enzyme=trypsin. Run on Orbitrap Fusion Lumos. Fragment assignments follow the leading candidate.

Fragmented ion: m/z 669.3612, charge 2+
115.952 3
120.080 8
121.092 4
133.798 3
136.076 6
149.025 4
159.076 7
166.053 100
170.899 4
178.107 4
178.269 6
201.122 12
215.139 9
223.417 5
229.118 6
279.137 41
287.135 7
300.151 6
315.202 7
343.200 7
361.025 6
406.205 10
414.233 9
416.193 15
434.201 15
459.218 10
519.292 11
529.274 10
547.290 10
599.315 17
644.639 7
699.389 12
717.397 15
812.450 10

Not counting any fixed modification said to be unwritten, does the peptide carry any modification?
Yes, record oxidation on M14.

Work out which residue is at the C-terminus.
It is methionine (M).

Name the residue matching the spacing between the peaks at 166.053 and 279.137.
The match is leucine or isoleucine (L/I): gap 113.084, residue mass 113.084.

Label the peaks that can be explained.
immonium F (120.080) | b2 (159.076) | y1 (166.053) | y2-CH4SO (215.139) | y2 (279.137) | b4 (287.135) | y4-CH4SO (343.200) | a5 (406.205) | b5-H2O (416.193) | b5 (434.201) | a6 (519.292) | b6-H2O (529.274) | b6 (547.290) | b8-H2O (699.389) | b8 (717.397)

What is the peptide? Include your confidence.
#1 TGAGFIVALTGAIM[Oxidation] | 0.99